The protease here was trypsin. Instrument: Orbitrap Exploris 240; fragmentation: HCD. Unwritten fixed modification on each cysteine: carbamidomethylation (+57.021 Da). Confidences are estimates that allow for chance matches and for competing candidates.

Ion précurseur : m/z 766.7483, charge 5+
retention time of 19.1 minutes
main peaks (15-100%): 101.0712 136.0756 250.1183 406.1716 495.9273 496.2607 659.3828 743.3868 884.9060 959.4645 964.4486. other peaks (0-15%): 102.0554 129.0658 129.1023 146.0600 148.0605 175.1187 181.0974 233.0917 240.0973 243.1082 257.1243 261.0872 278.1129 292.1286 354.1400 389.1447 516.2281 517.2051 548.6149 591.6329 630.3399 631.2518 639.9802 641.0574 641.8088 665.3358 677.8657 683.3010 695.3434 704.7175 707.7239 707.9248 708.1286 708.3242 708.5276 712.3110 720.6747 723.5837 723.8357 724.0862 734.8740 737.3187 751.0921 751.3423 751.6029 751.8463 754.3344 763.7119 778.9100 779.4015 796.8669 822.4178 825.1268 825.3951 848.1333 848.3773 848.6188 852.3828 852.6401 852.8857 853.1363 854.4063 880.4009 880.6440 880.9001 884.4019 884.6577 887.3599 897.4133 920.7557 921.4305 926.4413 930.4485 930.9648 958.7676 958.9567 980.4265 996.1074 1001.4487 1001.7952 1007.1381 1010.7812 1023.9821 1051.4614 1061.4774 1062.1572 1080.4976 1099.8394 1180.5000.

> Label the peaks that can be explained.
101.0712: Q immonium
102.0554: E immonium
136.0756: Y immonium
175.1187: y(1)
250.1183: a(2)
257.1243: internal GQA
261.0872: b(2)-17
278.1129: b(2)
389.1447: b(3)-17
406.1716: b(3)
495.9273: y(12)^3
496.2607: y(12)^3+i
516.2281: b(4)-18
517.2051: b(4)-17
548.6149: y(14)^3
591.6329: y(15)^3
630.3399: y(10)^2
631.2518: b(5)-17
720.6747: y(19)^3
734.8740: y(12)-17^2
743.3868: y(12)^2
778.9100: y(13)^2
822.4178: y(14)^2
825.3951: y(22)^3
854.4063: y(23)^3
897.4133: y(24)^3
926.4413: y(25)^3
930.4485: y(16)^2
958.9567: y(17)^2
959.4645: y(17)^2+i
964.4486: y(26)^3
1007.1381: y(27)^3
1061.4774: y(28)^3
1080.4976: y(19)^2

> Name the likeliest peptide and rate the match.
NYQQNYQNSESGEKNEGSESAPEGQAQQRRPYR
Reliability: confident
Close rivals: -

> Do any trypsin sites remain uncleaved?
Number missed: 2, directly after K14 and R29.